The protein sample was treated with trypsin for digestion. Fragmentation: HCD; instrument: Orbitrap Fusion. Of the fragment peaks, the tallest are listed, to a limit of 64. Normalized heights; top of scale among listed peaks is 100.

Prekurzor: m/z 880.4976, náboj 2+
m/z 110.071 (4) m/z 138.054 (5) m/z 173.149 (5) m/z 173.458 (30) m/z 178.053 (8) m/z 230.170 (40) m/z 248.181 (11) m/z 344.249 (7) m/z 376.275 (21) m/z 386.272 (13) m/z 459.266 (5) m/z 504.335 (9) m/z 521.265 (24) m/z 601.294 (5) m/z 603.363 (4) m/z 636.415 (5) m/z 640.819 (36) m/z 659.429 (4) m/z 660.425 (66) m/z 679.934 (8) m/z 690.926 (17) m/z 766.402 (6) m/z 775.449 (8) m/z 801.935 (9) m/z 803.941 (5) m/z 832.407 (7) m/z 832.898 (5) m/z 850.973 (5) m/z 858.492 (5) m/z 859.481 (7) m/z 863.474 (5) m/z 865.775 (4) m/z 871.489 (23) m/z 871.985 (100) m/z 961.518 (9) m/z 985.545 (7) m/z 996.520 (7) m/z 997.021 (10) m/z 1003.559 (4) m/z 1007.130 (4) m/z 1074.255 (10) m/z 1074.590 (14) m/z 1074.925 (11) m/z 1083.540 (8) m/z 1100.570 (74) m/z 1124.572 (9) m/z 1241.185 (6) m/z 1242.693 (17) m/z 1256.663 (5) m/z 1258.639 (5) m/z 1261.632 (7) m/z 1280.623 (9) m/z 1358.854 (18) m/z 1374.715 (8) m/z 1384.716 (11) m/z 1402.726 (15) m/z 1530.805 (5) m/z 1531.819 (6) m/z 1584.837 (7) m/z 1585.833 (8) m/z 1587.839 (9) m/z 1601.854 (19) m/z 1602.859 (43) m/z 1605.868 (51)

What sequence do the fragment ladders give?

The precursor, m/z 880.4976 with charge state 2+, has neutral mass 1758.981 Da.

y ions in order from the C-terminus, measured from water plus a proton (19.018):
y1 376.275: +357.257 = K(+229.16)
y2 504.335: +128.060 = Q
y ion 660.425: +156.090 = possibly R, or G + V
y ion 775.449: +115.024 = a mass that would fit D
y ion 961.518: +186.069 = possibly W, or A + D, or E + G
y ion 1124.572: +163.054 = Y
y ion 1261.632: +137.060 = H
y ion 1374.715: +113.083 = L/I
Whole peptide (MH+) minus the last y ion: 385.27 = R with the terminal +229.16

b series | from N-terminus | start H+ (1.007):
b1 386.272: +385.265 = R with the terminal +229.16
b3 636.415: +250.143 = possibly H + L/I
b ion 985.545: +349.130 = possibly W + Y
b ion 1100.570: +115.025 = a mass that would fit D
b ion 1256.663: +156.093 = possibly R, or G + V
b ion 1384.716: +128.053 = Q
From the last b ion to the whole peptide (MH+, less water): 357.26 = K(+229.16)

Together the steps give [TMT6plex]-RLHY<gap 186.069><gap 115.025><gap 156.093>QK[TMT6plex], with each open stretch written as its mass. L is written for L/I.

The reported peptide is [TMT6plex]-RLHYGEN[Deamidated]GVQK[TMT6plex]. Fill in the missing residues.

The gap of 186.069 is GE, calculated 186.064.
The gap of 115.025 is N[Deamidated], calculated 115.027.
The gap of 156.093 is GV, calculated 156.090.
Total: 1758.978 Da calculated, 1758.981 Da from the precursor.

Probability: 99%
Annotated peaks:
* 871.985 = parent-NH3^2+
* 1100.570 = b7
* 660.425 = y4
* 230.170 = cleaved tag
* 871.489 = parent-H2O^2+
* 376.275 = y1
* 386.272 = b1
* 1384.716 = b10
* 961.518 = y7
* 1124.572 = y8
* 504.335 = y2
* 1374.715 = y10
* 1083.540 = b7-NH3
* 775.449 = y5
* 985.545 = b6
* 1261.632 = y9
* 1256.663 = b9
* 636.415 = b3
* 110.071 = imm. H